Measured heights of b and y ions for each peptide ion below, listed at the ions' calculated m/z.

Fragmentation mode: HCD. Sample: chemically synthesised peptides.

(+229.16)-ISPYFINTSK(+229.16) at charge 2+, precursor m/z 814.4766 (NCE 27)
343.254 91 b1
376.276 26 y1
430.286 100 b2
463.308 18 y2
564.355 15 y3
599.837 7 y8++
643.353 12 y9++
678.398 39 y4
690.402 10 b4
791.482 22 y5
837.471 22 b5
938.551 14 y6
950.555 18 b6
1165.646 4 b8
1198.667 59 y8
1285.699 55 y9

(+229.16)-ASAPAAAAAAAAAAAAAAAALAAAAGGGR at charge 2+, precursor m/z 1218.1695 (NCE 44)
175.119 12 y1
232.140 2 y2
289.162 3 y3
301.207 52 b1
346.183 10 y4
388.239 100 b2
417.220 9 y5
459.276 79 b3
488.258 7 y6
556.329 15 b4
559.295 9 y7
627.366 39 b5
630.332 11 y8
698.403 44 b6
743.416 9 y9
769.441 29 b7
814.453 8 y10
840.478 25 b8
885.490 8 y11
911.515 21 b9
956.527 9 y12
982.552 11 b10
1027.564 9 y13
1053.589 8 b11
1098.601 10 y14
1124.626 6 b12
1169.639 10 y15
1195.663 2 b13
1240.676 13 y16
1311.713 11 y17
1382.750 17 y18
1453.787 13 y19
1524.824 14 y20
1595.861 15 y21
1666.898 12 y22
1737.935 13 y23
1808.973 4 y24
1977.062 12 y26

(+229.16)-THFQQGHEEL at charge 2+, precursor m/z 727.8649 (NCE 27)
132.102 2 y1
331.218 5 b1
390.187 2 y3
436.235 2 b5++
464.746 4 b6++
468.277 6 b2
527.246 9 y4
533.275 38 b7++
597.796 81 b8++
615.345 7 b3
662.318 100 b9++
712.326 5 y6
743.404 13 b4
840.385 3 y7
871.462 14 b5
928.484 12 b6
987.453 3 y8
1065.543 4 b7
1124.512 2 y9

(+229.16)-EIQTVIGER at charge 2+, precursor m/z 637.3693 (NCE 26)
175.119 100 y1
304.162 6 y2
359.213 61 b1
361.183 13 y3
472.297 38 b2
474.267 11 y4
573.336 9 y5
600.355 31 b3
674.383 20 y6
701.403 25 b4
800.472 76 b5
802.442 37 y7
913.556 72 b6
915.526 59 y8
970.577 19 b7
1099.620 86 b8

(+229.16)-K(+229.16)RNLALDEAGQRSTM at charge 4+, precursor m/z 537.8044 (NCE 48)
150.058 34 y1
248.515 10 b2+++
251.106 22 y2
286.529 36 b3+++
294.218 9 b1++
324.224 20 b4+++
347.903 20 b5+++
372.268 9 b2++
385.597 9 b6+++
423.940 76 b7+++
429.290 35 b3++
466.954 9 b8+++
485.832 42 b4++
494.239 11 y4
521.350 53 b5++
577.892 22 b6++
587.428 6 b1
622.298 12 y5
635.406 100 b7++
679.319 59 y6
699.927 14 b8++
750.356 36 y7
879.399 12 y8

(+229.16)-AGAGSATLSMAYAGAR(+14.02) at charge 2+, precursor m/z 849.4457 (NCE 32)
189.135 100 y1
301.207 68 b1
358.229 36 b2
429.266 53 b3
486.287 22 b4
573.319 25 b5
622.331 18 y6
644.357 34 b6
745.404 30 b7
753.371 20 y7
858.488 34 b8
945.520 22 b9
1054.535 18 y10
1147.598 29 b11
1269.626 38 y13
1310.661 16 b12
1397.684 37 y15
1509.757 17 b15

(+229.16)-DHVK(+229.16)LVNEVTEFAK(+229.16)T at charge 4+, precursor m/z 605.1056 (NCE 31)
120.066 3 y1
241.632 1 b2++
291.166 2 b3++
313.532 8 b4+++
345.197 4 b1
348.218 4 y4++
351.227 12 b5+++
384.250 7 b6+++
422.264 21 b7+++
465.278 100 b8+++
469.795 14 b4++
477.323 46 y2
482.256 4 b2
498.301 23 b9+++
531.984 13 b10+++
548.361 43 y3
574.998 10 b11+++
575.871 25 b6++
581.324 1 b3
632.893 12 b7++
695.429 27 y4
697.414 46 b8++
746.948 22 b9++
797.472 8 b10++
824.472 9 y5
861.993 14 b11++
925.519 13 y6
935.527 1 b12++

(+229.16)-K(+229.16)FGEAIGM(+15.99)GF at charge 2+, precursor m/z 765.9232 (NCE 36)
166.086 10 y1
223.108 12 y2
370.143 5 y3
427.165 1 y4
496.302 100 b5++
552.845 49 b6++
581.355 97 b7++
587.428 19 b1
654.873 8 b8++
683.384 4 b9++
791.518 6 b3
920.561 47 b4
991.598 48 b5
1104.682 15 b6
1161.703 15 b7
1308.739 4 b8

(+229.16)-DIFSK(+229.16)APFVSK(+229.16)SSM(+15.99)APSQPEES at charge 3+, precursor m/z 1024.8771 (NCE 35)
106.050 7 y1
235.092 10 y2
345.197 34 b1
364.135 5 y3
458.281 17 b2
461.188 100 y4
525.323 26 b5++
560.842 50 b6++
605.350 10 b3
609.368 7 b7++
682.903 27 b8++
692.382 5 b4
732.437 14 b9++
773.331 12 y7
775.953 7 b10++
954.582 17 b11++
998.098 6 b12++
1041.614 33 b13++
1049.640 22 b5
1115.131 19 b14++
1120.677 27 b6
1150.650 25 b15++
1306.722 20 b18++

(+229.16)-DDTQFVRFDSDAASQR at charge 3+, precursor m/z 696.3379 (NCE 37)
175.119 68 y1
303.178 10 y2
345.197 16 b1
390.210 7 y3
460.224 43 b2
532.284 100 y5
546.288 13 b7++
561.272 14 b3
576.773 2 y10++
626.307 2 y11++
647.311 10 y6
677.335 31 b9++
689.330 44 b4
699.842 3 y12++
720.852 4 b10++
734.343 48 y7
763.871 3 y13++
778.365 59 b11++
813.883 14 b12++
814.395 46 y14++
836.399 31 b5
849.370 27 y8
871.908 7 y15++
892.918 4 b14++
935.467 9 b6
956.947 5 b15++
996.438 19 y9

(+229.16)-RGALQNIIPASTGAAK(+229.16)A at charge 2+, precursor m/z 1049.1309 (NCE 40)
386.271 100 b1
447.313 55 y2
514.330 17 b3
518.350 28 y3
548.345 10 b8++
646.409 43 y5
747.456 19 y6
755.473 17 b5
834.488 26 y7
869.515 50 b6
905.525 15 y8
982.600 27 b7
1002.578 100 y9
1004.607 22 b16++
1095.684 28 b8
1115.662 15 y10